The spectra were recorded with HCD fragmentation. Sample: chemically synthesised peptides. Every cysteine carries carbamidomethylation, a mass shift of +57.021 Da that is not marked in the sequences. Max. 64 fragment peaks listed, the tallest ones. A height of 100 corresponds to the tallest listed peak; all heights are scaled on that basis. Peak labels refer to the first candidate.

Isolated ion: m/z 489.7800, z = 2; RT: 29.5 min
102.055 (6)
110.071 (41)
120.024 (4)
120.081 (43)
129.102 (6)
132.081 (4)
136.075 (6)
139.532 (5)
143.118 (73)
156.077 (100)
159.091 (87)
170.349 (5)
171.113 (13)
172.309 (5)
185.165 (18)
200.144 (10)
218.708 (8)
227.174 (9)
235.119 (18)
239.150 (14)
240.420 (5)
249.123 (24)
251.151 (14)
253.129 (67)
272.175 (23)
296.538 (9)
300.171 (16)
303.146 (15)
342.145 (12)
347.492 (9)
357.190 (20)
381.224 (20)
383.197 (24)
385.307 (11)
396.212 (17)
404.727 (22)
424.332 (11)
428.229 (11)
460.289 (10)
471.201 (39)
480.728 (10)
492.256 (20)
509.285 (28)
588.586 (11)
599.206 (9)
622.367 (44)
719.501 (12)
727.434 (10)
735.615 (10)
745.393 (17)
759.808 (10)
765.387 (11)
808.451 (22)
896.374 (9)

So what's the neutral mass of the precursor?
The m/z less the proton mass (1.00728), all multiplied by 2, is 977.545 Da.

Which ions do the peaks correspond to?
- 156.077: y1
- 159.091: imm W
- 143.118: a2
- 253.129: y2
- 622.367: y5
- 110.071: imm H
- 509.285: y4
- 272.175: int(IW-CO)
- 404.727: y6²⁺
- 808.451: y6
- 492.256: y4-NH3
- 381.224: y3
- 357.190: b3
- 235.119: y2-H2O
- 396.212: y6-NH3²⁺
- 300.171: int(IW)
- 171.113: b2
- 428.229: int(WLQ)

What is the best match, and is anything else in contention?
GIWLQKPH
Reliability: 99%

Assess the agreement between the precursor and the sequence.
Expected m/z 489.7796; deviation +0.8 ppm.

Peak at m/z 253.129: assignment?
For m/z 253.129, the assignment is y2: the last 2 residues (PH), charge 1+.

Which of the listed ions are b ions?
b2 and b3.